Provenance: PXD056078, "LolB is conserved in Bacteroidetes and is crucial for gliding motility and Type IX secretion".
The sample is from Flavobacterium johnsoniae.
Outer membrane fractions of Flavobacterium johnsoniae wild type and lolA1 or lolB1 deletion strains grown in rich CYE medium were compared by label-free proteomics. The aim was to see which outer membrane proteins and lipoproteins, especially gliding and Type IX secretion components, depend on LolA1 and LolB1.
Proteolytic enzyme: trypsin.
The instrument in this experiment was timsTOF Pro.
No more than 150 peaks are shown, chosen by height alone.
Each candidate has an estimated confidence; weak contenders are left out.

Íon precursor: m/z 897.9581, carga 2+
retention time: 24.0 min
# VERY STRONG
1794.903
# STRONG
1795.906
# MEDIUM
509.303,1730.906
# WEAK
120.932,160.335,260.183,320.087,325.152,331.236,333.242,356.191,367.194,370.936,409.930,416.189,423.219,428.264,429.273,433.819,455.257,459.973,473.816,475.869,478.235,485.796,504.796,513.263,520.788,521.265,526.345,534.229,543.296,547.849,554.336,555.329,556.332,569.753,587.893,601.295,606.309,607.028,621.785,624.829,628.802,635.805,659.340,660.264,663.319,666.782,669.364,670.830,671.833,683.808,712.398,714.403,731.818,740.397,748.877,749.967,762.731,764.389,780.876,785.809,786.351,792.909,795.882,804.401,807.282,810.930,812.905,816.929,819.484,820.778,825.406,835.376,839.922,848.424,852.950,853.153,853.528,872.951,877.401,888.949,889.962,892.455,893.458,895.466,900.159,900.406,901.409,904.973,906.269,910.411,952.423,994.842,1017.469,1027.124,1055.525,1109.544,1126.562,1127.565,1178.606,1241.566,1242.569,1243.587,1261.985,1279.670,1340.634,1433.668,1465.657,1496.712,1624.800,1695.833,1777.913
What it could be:
- VAQGVVDAYKNM[Oxidation]GDAIK: 99%
PTMs: oxidation on M12 | Calculated monoisotopic mass: 1793.8982 Da | Mass error: +1.9 ppm | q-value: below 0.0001 | Observed mass: 1793.902 Da | Order taken from the database: K10-D14, A15-K17
Interpreted peaks:
- y3, 331.236
- y8, 892.455
- y9, 1055.525
- y10, 1126.562
- y11, 1241.566
- y12, 1340.634
- y12++, 670.830
- y14++, 748.877
- y15, 1624.800
- y15++, 812.905
- y16, 1695.833
- y16++, 848.424
- b4, 356.191
- b5, 455.257
- b6, 554.336
- b7, 669.364
- b8, 740.397
- y10-NH3, 1109.544
- y15-NH3++, 804.401
- y16-NH3++, 839.922
- a8, 712.398
- parent-H2O++, 888.949
- parent, 1794.903
- y8 13C, 893.458
- y10 13C, 1127.565
- y11 13C, 1242.569
- parent 13C, 1795.906